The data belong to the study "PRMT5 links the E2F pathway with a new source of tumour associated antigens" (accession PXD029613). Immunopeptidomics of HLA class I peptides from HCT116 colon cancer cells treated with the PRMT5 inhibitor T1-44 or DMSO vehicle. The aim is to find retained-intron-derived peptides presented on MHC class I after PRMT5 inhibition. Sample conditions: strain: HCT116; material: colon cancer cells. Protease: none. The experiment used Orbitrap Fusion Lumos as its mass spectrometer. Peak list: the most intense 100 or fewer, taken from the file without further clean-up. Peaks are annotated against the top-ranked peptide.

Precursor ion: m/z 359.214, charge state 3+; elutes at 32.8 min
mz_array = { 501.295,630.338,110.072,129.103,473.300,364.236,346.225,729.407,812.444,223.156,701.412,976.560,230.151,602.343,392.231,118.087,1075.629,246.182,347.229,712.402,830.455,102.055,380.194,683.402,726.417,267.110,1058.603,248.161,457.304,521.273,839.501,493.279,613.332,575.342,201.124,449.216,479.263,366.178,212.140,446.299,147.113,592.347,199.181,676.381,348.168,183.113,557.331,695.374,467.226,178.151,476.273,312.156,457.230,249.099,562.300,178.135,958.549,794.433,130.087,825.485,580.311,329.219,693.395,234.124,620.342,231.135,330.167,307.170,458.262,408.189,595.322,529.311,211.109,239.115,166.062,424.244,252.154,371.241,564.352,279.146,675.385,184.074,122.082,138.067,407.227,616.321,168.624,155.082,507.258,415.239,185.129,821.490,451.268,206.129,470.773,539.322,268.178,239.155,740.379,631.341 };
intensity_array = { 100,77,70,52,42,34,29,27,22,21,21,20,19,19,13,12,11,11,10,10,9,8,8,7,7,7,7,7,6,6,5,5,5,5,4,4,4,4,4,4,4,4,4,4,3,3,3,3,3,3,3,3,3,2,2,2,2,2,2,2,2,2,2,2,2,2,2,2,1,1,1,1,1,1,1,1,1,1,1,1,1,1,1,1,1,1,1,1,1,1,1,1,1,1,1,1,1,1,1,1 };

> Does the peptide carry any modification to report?
No, none.

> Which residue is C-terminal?
Valine (V).

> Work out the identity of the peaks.
y1 at 118.09, y2 at 246.18, y4 at 446.30, y5 at 575.34, y6 at 712.40, y7 at 825.49, b3 at 364.24, b4 at 501.30, b5 at 630.34, b6 at 729.41, b7 at 830.46, b8 at 958.55, y3-18 at 329.22, y5-18 at 557.33, y6-17 at 695.37, b3-18 at 346.23, b7-18 at 812.44, b8-18^2 at 470.77, a2 at 223.16, a4 at 473.30, a5 at 602.34, a6 at 701.41, precursor at 1075.63, int VT-18 at 183.11, int VT at 201.12, int TK-18 at 212.14, int TK at 230.15, int HE-28 at 239.12, int HE-18 at 249.10, int HE at 267.11, int EVT-18 at 312.16, int EVT at 330.17, int HEV-18 at 348.17, int HEV at 366.18, int IHE at 380.19, int EVTK at 458.26, int HEVT at 467.23, int IHEV at 479.26, int LIHE at 493.28, immonium E at 102.06, immonium H at 110.07, b3-18 isotope at 347.23, b5 isotope at 631.34

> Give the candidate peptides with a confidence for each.
#1 HLIHEVTKV - very high

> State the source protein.
Neutral alpha-glucosidase AB (GANAB, Q14697), residues 77 to 85.

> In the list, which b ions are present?
b3, b4, b5, b6, b7 and b8.